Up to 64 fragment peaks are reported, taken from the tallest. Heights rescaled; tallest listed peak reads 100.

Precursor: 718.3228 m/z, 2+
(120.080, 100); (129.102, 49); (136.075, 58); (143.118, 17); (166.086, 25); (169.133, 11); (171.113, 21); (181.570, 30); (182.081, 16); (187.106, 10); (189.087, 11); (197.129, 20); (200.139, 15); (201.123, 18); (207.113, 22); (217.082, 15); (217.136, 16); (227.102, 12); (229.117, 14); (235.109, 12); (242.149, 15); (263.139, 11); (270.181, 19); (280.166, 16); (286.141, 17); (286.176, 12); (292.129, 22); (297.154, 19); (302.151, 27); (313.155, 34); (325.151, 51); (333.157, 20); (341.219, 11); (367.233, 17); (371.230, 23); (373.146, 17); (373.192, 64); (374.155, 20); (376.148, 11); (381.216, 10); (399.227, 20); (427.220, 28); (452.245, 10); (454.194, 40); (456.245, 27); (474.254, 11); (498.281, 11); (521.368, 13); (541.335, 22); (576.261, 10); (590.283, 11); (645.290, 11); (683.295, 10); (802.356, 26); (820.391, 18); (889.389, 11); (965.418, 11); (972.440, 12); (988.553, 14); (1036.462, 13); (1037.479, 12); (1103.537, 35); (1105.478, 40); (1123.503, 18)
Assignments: 166.086 is y_1 | 313.155 is y_2 | 217.082 is b_2 | 576.261 is b_6 | 802.356 is b_8 | 965.418 is b_9 | 1036.462 is b_10 | 1105.478 is b_11-H2O | 189.087 is a_2 | 120.080 is imm. F | 136.075 is imm. Y
Top candidate: SESKSGPEYASFF, 0.99
Mods: none; Formula: C65H90N14O23; Calculated monoisotopic mass: 1434.6303 Da; Species: Homo sapiens; Precursor neutral mass: 1434.631 Da

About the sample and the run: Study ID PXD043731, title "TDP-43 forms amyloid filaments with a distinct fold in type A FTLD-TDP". This one is from Homo sapiens. The digest was prepared with chymotrypsin. Fragmentation was carried out by HCD, with Orbitrap Eclipse as the instrument.